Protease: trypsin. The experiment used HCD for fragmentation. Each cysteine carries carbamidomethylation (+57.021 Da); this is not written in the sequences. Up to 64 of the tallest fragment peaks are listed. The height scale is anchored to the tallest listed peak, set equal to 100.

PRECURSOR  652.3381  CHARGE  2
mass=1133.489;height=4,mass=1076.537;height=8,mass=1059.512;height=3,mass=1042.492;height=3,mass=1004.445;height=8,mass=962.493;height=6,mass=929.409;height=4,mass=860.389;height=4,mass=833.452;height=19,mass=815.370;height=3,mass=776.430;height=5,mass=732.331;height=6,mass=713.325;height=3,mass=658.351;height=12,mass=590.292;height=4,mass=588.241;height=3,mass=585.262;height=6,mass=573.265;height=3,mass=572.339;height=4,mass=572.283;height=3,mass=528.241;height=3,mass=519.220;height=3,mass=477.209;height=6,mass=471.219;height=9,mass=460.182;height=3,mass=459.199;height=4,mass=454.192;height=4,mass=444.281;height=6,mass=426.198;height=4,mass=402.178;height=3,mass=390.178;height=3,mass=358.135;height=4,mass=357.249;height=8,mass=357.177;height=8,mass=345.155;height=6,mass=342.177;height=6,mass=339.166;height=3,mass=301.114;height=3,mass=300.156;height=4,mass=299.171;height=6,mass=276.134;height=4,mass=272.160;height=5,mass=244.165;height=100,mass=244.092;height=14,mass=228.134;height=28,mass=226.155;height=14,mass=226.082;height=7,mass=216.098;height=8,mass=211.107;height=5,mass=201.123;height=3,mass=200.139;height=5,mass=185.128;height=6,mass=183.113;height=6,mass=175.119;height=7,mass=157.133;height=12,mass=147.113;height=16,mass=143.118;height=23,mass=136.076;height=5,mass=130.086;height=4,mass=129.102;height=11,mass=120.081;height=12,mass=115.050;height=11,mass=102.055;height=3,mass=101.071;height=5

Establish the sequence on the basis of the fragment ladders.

The precursor is at m/z 652.3381, its charge is 2+, and its neutral mass is 1302.662 Da.

With water plus a proton (19.018) as the starting point, the y ladder from the C-terminus reads:
y1 147.113: +128.095 = K
y2 244.165: +97.052 = P
y3 357.249: +113.084 = L/I
y4 444.281: +87.032 = S
y5 572.339: +128.058 = Q
y7 776.430: +204.091 = a gap (could be F + G, in either order)
y8 833.452: +57.022 = G
y9 962.493: +129.041 = E
y10 1076.537: +114.044 = N
Between the last y ion and the whole peptide (MH+): 227.13 = a gap (could be A + R, or L/I + N, or Q + V, in either order)

b-ion ladder, read starting at the N-terminus, from a single proton (1.007):
b ion 115.050: +114.043 = a gap consistent with N, or G + G
b ion 228.134: +113.084 = L/I
b ion 342.177: +114.043 = N
b ion 471.219: +129.042 = E
b ion 528.241: +57.022 = G
b ion 585.262: +57.021 = G
b ion 732.331: +147.069 = F
b ion 860.389: +128.058 = Q

Together the steps give [114.043 Da]LNEGGFQSLPK, with each open stretch written as its mass. L is written for L/I.

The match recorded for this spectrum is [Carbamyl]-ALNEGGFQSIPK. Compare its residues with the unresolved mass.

114.043 = [Carbamyl]-A (calculated 114.043)
Total: 1302.657 Da calculated, 1302.662 Da from the precursor.

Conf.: very strong, 99%
What each peak is:
101.071  imm. Q
102.055  imm. E
115.050  b_1
120.081  imm. F
129.102  y_1-H2O
130.086  y_1-NH3
147.113  y_1
183.113  internal SI-H2O
200.139  a_2
201.123  internal SI
216.098  internal QS
226.082  internal NE-H2O
226.155  y_2-H2O
228.134  b_2
244.092  internal NE
244.165  y_2
276.134  internal FQ
301.114  internal NEG
339.166  internal LNE-H2O
342.177  b_3
357.177  internal LNE
357.249  y_3
358.135  internal NEGG
390.178  internal GGFQ
444.281  y_4
454.192  b_4-NH3
471.219  b_4
528.241  b_5
572.339  y_5
585.262  b_6
732.331  b_7
776.430  y_7
833.452  y_8
860.389  b_8
929.409  b_9-H2O
962.493  y_9
1042.492  b_10-H2O
1059.512  y_10-NH3
1076.537  y_10